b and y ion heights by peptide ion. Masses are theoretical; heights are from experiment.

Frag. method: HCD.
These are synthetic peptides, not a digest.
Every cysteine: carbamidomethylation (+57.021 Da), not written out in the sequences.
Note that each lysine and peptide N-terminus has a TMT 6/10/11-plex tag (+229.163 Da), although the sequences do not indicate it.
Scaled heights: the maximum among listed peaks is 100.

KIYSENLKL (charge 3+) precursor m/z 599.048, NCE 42
132.1019 = 2 y1
294.2177 = 74 b1^2+
350.7597 = 44 b2^2+
432.2914 = 51 b3^2+
475.8074 = 23 b4^2+
489.3598 = 67 y2
540.3287 = 60 b5^2+
587.4281 = 38 b1
597.3502 = 100 b6^2+
602.4438 = 26 y3
653.8922 = 21 b7^2+
700.5121 = 14 b2
716.4868 = 28 y4
845.5294 = 12 y5
863.5755 = 10 b3
932.5614 = 26 y6
950.6075 = 6 b4
1079.6501 = 11 b5
1095.6248 = 20 y7
1193.6930 = 22 b6
1208.7089 = 10 y8
1306.7771 = 8 b7

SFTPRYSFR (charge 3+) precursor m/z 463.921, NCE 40
175.1190 = 52 y1
317.2022 = 41 b1
322.1874 = 7 y2
409.2194 = 22 y3
409.7397 = 16 b5^2+
413.2219 = 11 y6^2+
463.7458 = 3 y7^2+
464.2707 = 100 b2
491.2714 = 3 b6^2+
534.7874 = 12 b7^2+
565.3184 = 28 b3
572.2827 = 37 y4
608.3217 = 8 b8^2+
825.4366 = 1 y6

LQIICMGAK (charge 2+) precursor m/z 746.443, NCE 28
343.2543 = 100 b1
376.2757 = 52 y1
447.3128 = 15 y2
471.3128 = 89 b2
504.3343 = 56 y3
584.3969 = 78 b3
635.3748 = 29 y4
697.4810 = 61 b4
795.4055 = 73 y5
857.5116 = 19 b5
908.4895 = 53 y6
988.5521 = 11 b6
1021.5735 = 24 y7
1045.5736 = 7 b7
1116.6107 = 10 b8
1149.6322 = 37 y8

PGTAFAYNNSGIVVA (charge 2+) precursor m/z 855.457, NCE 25
189.1234 = 22 y2
288.1918 = 15 y3
556.3292 = 24 b4
774.4348 = 100 b6
937.4981 = 95 b7
1051.5410 = 44 b8
1165.5840 = 27 b9
1252.6160 = 15 b10
1309.6375 = 88 b11
1422.7214 = 59 b12
1521.7899 = 17 b13

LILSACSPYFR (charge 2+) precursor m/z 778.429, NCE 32
175.1190 = 36 y1
322.1874 = 5 y2
343.2543 = 100 b1
456.3383 = 68 b2
485.2507 = 1 y3
569.4224 = 37 b3
582.3035 = 14 y4
656.4544 = 20 b4
669.3355 = 9 y5
727.4915 = 17 b5
829.3661 = 11 y6
887.5222 = 19 b6
900.4033 = 16 y7
974.5542 = 34 b7
987.4353 = 46 y8
1100.5193 = 58 y9
1213.6034 = 60 y10
1234.6703 = 12 b9
1381.7388 = 9 b10

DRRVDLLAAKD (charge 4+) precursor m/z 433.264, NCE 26
134.0448 = 21 y1
281.6735 = 4 y3^2+
291.1698 = 100 b5^3+
317.1921 = 4 y4^2+
328.8644 = 27 b6^3+
329.2033 = 35 b3^2+
345.1971 = 8 b1
366.5591 = 48 b7^3+
390.2382 = 62 b8^3+
413.9172 = 29 b9^3+
436.2510 = 23 b5^2+
491.3027 = 92 y2
492.7930 = 19 b6^2+
533.0032 = 8 b10^3+
549.3351 = 29 b7^2+
562.3398 = 54 y3
584.8536 = 31 b8^2+
620.3722 = 2 b9^2+
633.3769 = 29 y4
859.5450 = 6 y6